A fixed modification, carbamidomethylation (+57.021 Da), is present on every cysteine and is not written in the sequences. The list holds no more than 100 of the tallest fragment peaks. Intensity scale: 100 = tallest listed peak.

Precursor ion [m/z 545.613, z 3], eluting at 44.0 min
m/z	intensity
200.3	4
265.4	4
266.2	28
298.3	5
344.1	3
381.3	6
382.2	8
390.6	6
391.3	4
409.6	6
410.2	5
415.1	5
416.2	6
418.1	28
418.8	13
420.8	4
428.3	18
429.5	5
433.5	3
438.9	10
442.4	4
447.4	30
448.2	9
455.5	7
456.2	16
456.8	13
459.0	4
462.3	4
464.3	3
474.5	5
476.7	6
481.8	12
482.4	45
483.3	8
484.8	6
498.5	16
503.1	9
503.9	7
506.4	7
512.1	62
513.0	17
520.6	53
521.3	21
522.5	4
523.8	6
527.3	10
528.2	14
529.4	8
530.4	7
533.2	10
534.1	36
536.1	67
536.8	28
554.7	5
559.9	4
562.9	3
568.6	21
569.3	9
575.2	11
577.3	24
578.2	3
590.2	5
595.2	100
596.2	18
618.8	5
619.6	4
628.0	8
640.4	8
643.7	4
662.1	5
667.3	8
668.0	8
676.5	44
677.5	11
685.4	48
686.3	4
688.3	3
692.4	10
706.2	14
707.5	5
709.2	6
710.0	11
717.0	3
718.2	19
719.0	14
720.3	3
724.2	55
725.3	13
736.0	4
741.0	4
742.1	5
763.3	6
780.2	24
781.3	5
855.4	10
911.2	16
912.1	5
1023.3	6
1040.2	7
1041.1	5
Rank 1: AQLHDTNMELTDLK[Label:13C(6)]
Est. probability: 99%
PTMs: a heavy SILAC label on K14
Monoisotopic mass: 1633.8077 Da
Explained intensity: 45%
Organism: Mus musculus
Precursor neutral mass: 1633.817 Da
Order taken from the database: A1-Q2, L3-D5, T6-N7, T11-D12, L13-K14
Peaks accounted for:
mz,ion
266.2,y2
428.3,y7²⁺
456.2,b8²⁺
482.4,y4
483.3,y4 isotope
520.6,b9²⁺
536.1,y9²⁺
577.3,b10²⁺
595.2,y5
596.2,y5 isotope
685.4,b12²⁺
706.2,y6-H2O
718.2,y12²⁺
724.2,y6
725.3,y6 isotope
780.2,b7
781.3,b7 isotope
855.4,y7
911.2,b8
912.1,b8 isotope
1040.2,b9
1041.1,b9 isotope

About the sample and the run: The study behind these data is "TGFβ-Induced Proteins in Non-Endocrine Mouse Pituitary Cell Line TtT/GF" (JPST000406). Sample: Mus musculus. The sample: strain: TtT/GF; material: cultured cells; silac mix: vehicle (light) and SB431542 TGFβ receptor I inhibitor (heavy); fraction: fraction 4. Digestion protease: trypsin. Instrument used: LTQ Orbitrap. Fragments were measured at unit resolution, so match them within 0.5 m/z.